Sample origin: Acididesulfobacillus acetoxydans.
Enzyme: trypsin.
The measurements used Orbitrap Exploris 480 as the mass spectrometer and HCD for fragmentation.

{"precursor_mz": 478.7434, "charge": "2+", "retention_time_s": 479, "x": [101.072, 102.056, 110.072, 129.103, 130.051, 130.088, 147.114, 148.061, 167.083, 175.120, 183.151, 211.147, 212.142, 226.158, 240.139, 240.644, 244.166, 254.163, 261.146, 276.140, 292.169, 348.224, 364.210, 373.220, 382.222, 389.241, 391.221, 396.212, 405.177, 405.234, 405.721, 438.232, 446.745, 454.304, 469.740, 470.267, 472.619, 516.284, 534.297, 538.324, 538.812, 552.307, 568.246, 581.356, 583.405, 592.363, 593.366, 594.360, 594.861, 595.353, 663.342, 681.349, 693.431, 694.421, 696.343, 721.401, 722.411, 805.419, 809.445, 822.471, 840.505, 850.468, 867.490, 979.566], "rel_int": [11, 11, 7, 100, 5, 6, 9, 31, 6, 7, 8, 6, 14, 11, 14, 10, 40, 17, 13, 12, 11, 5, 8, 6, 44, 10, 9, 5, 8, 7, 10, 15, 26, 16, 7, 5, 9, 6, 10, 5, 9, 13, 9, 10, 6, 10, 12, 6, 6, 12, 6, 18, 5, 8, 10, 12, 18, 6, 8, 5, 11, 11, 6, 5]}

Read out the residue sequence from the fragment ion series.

Since the precursor at m/z 478.7434 has charge 2+, its neutral mass is 955.472 Da.

y series read C-terminus first; origin at water plus a proton (19.018):
y1 148.061: +129.043 = E
y2 261.146: +113.085 = L/I
y3 389.241: +128.095 = K
y4 552.307: +163.066 = Y
y5 681.349: +129.042 = E
y6 809.445: +128.096 = K
From the final y ion to the whole peptide (MH+): 147.03 = M(+15.99)

b ladder from the N-terminus, baseline proton = 1.007:
b2 276.140: +275.133 = tentatively F + Q, or K + M(+15.99), order unknown
b4 568.246: +292.106 = tentatively E + Y, order unknown
b5 696.343: +128.097 = K
From the last b ion up to MH+ less water: 242.13 = tentatively E + L/I, or K + N, order unknown

The matched peptide is M[Oxidation]KEYKLE, calculated mass 955.468 Da. Note that the steps do not separate L from I.

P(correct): 0.99
Matched peaks:
148.061	y1
446.745	parent-CH4SO^2
681.349	y5
212.142	b2-CH4SO
261.146	y2
552.307	y4
276.140	b2
102.056	imm E
389.241	y3
534.297	y4-H2O
696.343	b5
568.246	b4
809.445	y6
469.740	parent-H2O^2
663.342	y5-H2O
396.212	b6-H2O^2
130.051	y1-H2O
Further peaks fit a co-eluting peptide: RPQPLEQKPLPK (3+), giving y1 147.114, y2 244.166, b2 254.163, b3 382.222, y4 454.304, b5 592.363, b6 721.401